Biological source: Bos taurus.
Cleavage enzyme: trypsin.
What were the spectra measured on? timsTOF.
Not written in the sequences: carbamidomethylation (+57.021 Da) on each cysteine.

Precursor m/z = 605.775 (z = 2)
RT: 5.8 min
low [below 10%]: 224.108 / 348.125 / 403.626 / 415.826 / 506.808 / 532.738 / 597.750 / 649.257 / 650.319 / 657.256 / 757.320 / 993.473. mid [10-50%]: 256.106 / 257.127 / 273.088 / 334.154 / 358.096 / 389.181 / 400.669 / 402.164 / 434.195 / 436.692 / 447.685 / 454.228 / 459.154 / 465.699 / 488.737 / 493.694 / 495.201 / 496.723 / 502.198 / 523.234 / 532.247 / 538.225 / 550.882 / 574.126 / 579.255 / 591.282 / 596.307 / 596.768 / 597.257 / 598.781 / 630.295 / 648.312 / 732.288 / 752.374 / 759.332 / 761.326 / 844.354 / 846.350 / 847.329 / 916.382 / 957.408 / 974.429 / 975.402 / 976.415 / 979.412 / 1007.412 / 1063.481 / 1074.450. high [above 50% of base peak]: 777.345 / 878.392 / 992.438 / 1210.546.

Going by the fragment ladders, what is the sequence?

At charge 2+, a precursor m/z of 605.775 gives a neutral mass of 1209.535 Da.

Starting from water plus a proton (19.018), the y series reads from the C-terminus:
y? 454.228: +435.210 = a gap, not read here
y? 591.282: +137.054 = H
y? 648.312: +57.030 = G
y? 777.345: +129.033 = E
y? 878.392: +101.047 = T
y? 992.438: +114.046 = N
y? 1063.481: +71.043 = A
Gap from the last y ion to MH+: 147.06 = F

b ladder as read from the N-terminus, with a proton (1.007) as the base:
b? 434.195: +433.188 = a gap, not read here
b? 757.320: +323.125 = tentatively H + W, order unknown
b? 844.354: +87.034 = S
b? 1007.412: +163.058 = Y
Delta mass, final b ion to full peptide (MH+ minus water): 185.12 = tentatively G + K, order unknown

These singly charged ions give only part of the sequence: FANTEGHSY[185.12 Da].

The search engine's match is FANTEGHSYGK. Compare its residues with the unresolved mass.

Gap 185.12 -> GK (185.116)
Total: 1209.541 Da calculated, 1209.535 Da from the precursor.

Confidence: secure, 99%
Assigned peaks: y9 at 992.438, y7 at 777.345, y8 at 878.392, p at 1210.546, y6 at 648.312, p-NH3^2 at 597.257, y10 at 1063.481, p-H2O^2 at 596.768, y10-H2O^2 at 523.234, b8 at 844.354, y6-H2O at 630.295, y7^2 at 389.181, y5 at 591.282, y9-NH3 at 975.402, y9-H2O at 974.429, y10^2 at 532.247, b9-H2O^2 at 495.201, y7-H2O at 759.332, y9^2 at 496.723, y4 at 454.228, b9 at 1007.412, b4 at 434.195, b7 at 757.320